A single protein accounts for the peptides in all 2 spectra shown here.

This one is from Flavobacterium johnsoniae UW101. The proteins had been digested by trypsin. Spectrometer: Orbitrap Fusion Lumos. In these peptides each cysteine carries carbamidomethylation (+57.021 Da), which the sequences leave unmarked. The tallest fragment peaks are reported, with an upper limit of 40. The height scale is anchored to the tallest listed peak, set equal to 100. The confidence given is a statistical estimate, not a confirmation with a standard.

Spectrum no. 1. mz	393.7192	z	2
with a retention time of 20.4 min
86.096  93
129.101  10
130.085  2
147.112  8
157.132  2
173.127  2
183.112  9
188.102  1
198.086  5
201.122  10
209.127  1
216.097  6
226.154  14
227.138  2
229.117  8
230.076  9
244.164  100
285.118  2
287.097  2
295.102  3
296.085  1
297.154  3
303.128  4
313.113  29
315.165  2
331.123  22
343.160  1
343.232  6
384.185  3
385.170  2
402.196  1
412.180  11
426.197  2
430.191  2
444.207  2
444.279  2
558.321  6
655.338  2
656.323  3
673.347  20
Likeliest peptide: IDNTVPK, firm
What each peak is: 244.164 [y2], 86.096 [immonium L/I], 313.113 [int(DNT-H2O)], 331.123 [int(DNT)], 673.347 [y6], 226.154 [y2-H2O], 201.122 [a2], 129.101 [y1-H2O], 230.076 [int(DN)], 229.117 [b2], 147.112 [y1], 558.321 [y5], 343.232 [y3], 216.097 [int(NT)], 198.086 [int(NT-H2O)], 656.323 [y6-NH3], 426.197 [b4-H2O], 130.085 [y1-NH3], 430.191 [int(DNTV)], 444.279 [y4], 655.338 [y6-H2O], 444.207 [b4], 315.165 [a3], 227.138 [y2-NH3], 343.160 [b3], 188.102 [int(NT-CO)]

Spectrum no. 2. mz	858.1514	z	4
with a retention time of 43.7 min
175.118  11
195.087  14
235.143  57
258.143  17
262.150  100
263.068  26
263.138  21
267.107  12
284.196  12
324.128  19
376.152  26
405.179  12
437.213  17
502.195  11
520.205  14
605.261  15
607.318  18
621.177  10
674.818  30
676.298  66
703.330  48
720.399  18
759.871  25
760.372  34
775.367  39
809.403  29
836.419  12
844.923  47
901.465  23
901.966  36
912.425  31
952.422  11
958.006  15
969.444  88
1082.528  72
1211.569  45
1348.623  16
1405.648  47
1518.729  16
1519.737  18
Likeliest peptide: VYSGLM[Oxidation]DIM[Oxidation]DDNELLAVIGHEIGHVANNDSR, firm
What each peak is: 262.150 [y2], 969.444 [y9], 1082.528 [y10], 676.298 [y6], 235.143 [a2], 703.330 [y13++], 844.923 [y16++], 1405.648 [y13], 1211.569 [y11], 775.367 [y7], 901.966 [y17++ iso1], 760.372 [y14++ iso1], 912.425 [y8], 674.818 [y12++], 809.403 [y15++], 263.068 [int(M[Oxidation]D)], 376.152 [int(LM[Oxidation]D)], 759.871 [y14++], 901.465 [y17++], 263.138 [b2], 324.128 [int(GHE)], 1519.737 [y14 iso1], 437.213 [int(IGHE)], 258.143 [int(SGL)], 1348.623 [y12], 1518.729 [y14], 605.261 [y5], 958.006 [y18++], 195.087 [int(GH)], 284.196 [int(LAV)], 405.179 [int(SGLM[Oxidation])], 267.107 [int(HE)], 952.422 [y9-NH3], 175.118 [y1]

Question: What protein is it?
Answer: Peptidase subfamily M48-like protein (Fjoh_0225, A5FNF7).

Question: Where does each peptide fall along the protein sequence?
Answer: VYSGLMDIMDDNELLAVIGHEIGHVANNDSR (113-143), IDNTVPK (266-272).

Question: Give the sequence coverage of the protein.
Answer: The protein has 290 residues and they cover 38 of them (13%).